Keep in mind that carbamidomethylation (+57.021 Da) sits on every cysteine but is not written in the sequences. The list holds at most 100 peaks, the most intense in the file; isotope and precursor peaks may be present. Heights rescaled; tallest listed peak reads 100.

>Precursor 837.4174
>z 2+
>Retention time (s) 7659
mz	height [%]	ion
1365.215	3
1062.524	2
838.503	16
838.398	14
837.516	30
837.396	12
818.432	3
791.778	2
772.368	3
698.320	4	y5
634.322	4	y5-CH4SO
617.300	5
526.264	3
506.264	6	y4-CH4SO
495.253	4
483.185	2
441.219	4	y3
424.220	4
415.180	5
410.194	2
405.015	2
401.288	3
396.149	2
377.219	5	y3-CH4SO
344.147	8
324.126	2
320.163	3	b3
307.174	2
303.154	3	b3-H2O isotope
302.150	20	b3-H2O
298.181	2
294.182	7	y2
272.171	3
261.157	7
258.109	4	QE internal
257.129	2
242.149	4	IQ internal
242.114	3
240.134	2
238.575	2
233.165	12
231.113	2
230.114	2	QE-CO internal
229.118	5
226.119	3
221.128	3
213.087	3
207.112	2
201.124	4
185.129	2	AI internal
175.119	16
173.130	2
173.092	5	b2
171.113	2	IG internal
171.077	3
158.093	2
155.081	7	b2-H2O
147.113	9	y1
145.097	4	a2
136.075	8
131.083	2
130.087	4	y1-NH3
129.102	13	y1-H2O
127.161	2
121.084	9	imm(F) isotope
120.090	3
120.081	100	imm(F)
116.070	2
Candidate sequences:
  ATFIGNSTAIQEM[+15.9949]FK, 0.80

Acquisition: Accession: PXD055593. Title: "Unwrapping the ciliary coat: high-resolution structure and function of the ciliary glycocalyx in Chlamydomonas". Sample organism: Chlamydomonas reinhardtii. Conditions of this sample: strain: M32; genotype: wild type; material: isolated cilia. Digest: trypsin. Instrument: Q Exactive HF, HCD.